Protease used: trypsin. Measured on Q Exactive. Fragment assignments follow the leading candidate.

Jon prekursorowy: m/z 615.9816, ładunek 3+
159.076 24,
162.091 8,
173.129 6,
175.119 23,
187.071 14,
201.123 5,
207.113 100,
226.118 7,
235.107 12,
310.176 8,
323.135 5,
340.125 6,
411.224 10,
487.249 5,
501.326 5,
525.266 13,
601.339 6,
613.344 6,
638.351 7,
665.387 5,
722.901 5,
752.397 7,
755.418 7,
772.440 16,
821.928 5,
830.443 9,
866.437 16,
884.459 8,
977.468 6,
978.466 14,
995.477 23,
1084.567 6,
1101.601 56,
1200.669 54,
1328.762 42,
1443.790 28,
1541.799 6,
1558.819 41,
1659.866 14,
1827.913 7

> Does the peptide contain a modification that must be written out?
No reportable modification.

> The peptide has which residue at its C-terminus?
Arginine, written R.

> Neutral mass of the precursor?
From (m/z − 1.00728) × 3 we get 1844.923 Da.

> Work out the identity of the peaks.
159.08 = a2+ | 173.13 = int. VT-CO | 175.12 = y1+ | 187.07 = b2+ | 201.12 = int. VT | 501.33 = y4+ | 613.34 = y5-NH3+ | 755.42 = y7-NH3+ | 772.44 = y7+ | 821.93 = y15-NH3++ | 830.44 = y15++ | 884.46 = y8-NH3+ | 1084.57 = y10-NH3+ | 1101.60 = y10+ | 1200.67 = y11+ | 1328.76 = y12+ | 1443.79 = y13+ | 1541.80 = y14-NH3+ | 1558.82 = y14+ | 1659.87 = y15+

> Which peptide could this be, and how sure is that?
DATDDKVTVEAAEAVRR
Estimated probability: 99%
Likely co-fragmented peptide: SFENNLNTYK (2+), giving 235.11 = b2+ | 310.18 = y2+ | 411.22 = y3+ | 525.27 = y4+ | 638.35 = y5+ | 752.40 = y6+ | 866.44 = y7+ | 995.48 = y8+